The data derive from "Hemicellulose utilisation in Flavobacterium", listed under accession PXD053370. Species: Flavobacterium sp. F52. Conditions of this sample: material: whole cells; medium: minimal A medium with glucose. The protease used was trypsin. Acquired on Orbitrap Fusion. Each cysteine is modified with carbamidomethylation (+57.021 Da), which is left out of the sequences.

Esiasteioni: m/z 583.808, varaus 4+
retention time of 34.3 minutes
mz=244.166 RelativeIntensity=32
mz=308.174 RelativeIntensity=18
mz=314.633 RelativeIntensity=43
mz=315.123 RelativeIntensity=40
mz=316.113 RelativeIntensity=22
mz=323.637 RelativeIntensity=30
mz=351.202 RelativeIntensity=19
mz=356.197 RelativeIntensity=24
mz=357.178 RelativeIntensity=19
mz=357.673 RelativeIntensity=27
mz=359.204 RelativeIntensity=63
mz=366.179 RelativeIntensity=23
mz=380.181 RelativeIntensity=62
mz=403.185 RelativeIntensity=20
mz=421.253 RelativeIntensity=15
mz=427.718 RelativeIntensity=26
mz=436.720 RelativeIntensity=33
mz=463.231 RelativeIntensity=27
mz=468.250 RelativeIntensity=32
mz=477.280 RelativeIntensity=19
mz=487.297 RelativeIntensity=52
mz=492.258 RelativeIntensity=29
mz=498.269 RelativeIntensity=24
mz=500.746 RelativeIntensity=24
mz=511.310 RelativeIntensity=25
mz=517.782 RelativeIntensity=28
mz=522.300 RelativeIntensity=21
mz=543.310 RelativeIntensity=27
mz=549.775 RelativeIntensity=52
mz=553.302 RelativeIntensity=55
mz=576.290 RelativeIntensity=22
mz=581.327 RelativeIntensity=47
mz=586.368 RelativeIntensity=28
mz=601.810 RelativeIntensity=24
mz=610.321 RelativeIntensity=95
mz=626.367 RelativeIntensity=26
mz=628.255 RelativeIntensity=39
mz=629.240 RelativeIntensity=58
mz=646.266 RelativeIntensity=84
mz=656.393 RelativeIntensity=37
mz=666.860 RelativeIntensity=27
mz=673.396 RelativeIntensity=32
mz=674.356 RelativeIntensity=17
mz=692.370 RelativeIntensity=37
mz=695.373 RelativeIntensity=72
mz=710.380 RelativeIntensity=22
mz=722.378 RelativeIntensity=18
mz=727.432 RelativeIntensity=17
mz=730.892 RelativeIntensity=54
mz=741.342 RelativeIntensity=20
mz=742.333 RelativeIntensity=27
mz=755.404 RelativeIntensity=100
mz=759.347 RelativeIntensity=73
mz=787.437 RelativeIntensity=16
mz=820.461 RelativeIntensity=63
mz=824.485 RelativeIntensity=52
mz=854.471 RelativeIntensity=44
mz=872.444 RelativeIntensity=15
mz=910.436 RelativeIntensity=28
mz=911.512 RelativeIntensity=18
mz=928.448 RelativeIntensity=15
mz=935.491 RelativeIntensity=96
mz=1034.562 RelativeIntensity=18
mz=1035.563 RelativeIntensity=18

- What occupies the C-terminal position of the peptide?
  Arginine, i.e. R.

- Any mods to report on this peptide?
  No modifications to list.

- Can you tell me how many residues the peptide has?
  A total of 21 residues.

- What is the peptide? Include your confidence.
  - QHHQDILAGLNAVDFSVKPSR | 99%

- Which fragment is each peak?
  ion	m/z
y3	359.204
y4	487.297
y5	586.368
y6	673.396
y7	820.461
y8	935.491
y8^2	468.250
y9	1034.562
y9^2	517.782
y10^2	553.302
y11^2	610.321
y12^2	666.860
y13^2	695.373
y14^2	730.892
y15^2	787.437
b3	403.185
b5	646.266
b5^2	323.637
b6	759.347
b6^2	380.181
b7	872.444
b7^2	436.720
b9^2	500.746
y11-17^2	601.810
y14-17^2	722.378
b5-18	628.255
b5-17	629.240
b5-18^2	314.633
b5-17^2	315.123
b6-18	741.342
b6-17	742.333
b7-18^2	427.718
b8-18^2	463.231
int. QDI	357.178
y9 M+1	1035.563

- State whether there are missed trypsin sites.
  No site was missed.

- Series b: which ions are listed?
  b3, b5, b6, b7 and b9.

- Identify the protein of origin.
  Pimeloyl-ACP methyl ester carboxylesterase (SAMN02927916_0193, A0ABY0M5M9, Flavobacterium anhuiense), residues 116 to 136 (other genes whose proteins hold it: 2).

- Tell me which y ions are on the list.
  y3, y4, y5, y6, y7, y8, y9, y10, y11, y12, y13, y14 and y15.